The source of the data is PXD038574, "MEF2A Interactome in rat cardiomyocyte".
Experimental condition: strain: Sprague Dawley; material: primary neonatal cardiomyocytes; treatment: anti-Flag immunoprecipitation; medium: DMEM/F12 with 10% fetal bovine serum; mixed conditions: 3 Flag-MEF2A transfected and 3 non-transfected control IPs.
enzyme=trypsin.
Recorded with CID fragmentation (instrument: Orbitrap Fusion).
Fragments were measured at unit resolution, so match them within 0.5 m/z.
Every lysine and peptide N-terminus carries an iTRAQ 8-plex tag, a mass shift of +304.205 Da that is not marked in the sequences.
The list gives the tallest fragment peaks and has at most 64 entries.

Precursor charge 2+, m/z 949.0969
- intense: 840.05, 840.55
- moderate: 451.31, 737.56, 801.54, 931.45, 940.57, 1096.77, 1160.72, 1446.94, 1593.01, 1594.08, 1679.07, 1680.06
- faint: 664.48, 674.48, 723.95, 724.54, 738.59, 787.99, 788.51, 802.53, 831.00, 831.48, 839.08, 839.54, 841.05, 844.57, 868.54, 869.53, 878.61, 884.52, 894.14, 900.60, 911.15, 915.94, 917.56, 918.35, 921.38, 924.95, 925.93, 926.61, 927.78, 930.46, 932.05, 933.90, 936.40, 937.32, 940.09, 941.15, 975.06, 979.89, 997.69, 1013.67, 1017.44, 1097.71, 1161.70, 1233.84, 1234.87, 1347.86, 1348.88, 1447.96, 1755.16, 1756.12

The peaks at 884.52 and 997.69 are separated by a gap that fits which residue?
The gap amounts to 113.17; the matching residue is leucine or isoleucine (L/I) at residue mass 113.08.

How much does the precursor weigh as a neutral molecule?
1896.179 Da, the result of (m/z minus 1.00728) times 2.

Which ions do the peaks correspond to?
  451.31 y1 +K
  664.48 y3 +NV
  801.54 y4 +H
  900.60 y5 +V
  1013.67 y6 +L
  1160.72 y7 +F
  737.56 b1 +K
  884.52 b2 +F
  997.69 b3 +L
  1096.77 b4 +V
  1233.84 b5 +H
  1347.86 b6 +N
  674.48 b6(2+)
  1446.94 b7 +V
  723.95 b7(2+)
  940.09 precursor-H2O(2+)
  738.59 b1 isotope
  802.53 y4 isotope
  1097.71 b4 isotope
  1161.70 y7 isotope
  1234.87 b5 isotope
  1447.96 b7 isotope

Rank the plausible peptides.
KFLVHNVK
Confidence: confident
Also possible: nothing close

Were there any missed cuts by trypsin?
1 missed, following K1.

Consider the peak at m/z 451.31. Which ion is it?
m/z 451.31 is assigned as y1, that is, the last residue (K), charge 1+.

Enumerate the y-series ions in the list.
y1, y3, y4, y5, y6 and y7.

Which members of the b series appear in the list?
b1, b2, b3, b4, b5, b6 and b7.